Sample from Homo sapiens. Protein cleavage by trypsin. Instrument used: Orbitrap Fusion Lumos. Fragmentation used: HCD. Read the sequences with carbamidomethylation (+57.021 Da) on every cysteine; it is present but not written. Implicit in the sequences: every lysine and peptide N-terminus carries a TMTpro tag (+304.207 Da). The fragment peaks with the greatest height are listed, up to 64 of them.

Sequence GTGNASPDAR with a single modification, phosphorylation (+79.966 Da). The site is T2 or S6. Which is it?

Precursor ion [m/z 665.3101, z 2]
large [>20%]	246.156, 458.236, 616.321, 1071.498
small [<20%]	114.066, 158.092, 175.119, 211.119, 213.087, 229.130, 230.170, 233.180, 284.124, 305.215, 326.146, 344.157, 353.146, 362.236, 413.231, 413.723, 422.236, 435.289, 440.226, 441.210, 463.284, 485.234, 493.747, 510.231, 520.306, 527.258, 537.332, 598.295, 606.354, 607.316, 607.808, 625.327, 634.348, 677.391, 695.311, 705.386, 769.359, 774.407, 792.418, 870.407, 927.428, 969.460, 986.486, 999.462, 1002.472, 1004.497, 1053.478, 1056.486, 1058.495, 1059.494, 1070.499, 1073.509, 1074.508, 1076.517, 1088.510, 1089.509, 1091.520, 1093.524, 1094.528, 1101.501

Site = S6; peptide = GTGNAS(ph)PDAR. S6, not T2, is consistent with b2 at 463.284, b4 at 634.348 and b5 at 705.386.

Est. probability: 99%
Assigned peaks: y2 246.156, prec-98^2+ 616.321, y4 458.236, b8-98 986.486, b6-98 774.407, y1 175.119, b4 634.348, y2-17 229.130, b5 705.386, y4-17 441.210, b1 362.236, y1-17 158.092, b2 463.284, y8-98 769.359, y6-98 598.295, y3-17 344.157, y5-98 527.258, a5 677.391, b3 520.306, y9-98 870.407, a4 606.354, tag ion 305.215, int. PDA 284.124, y4-18 440.226, int. PD 213.087, a2 435.289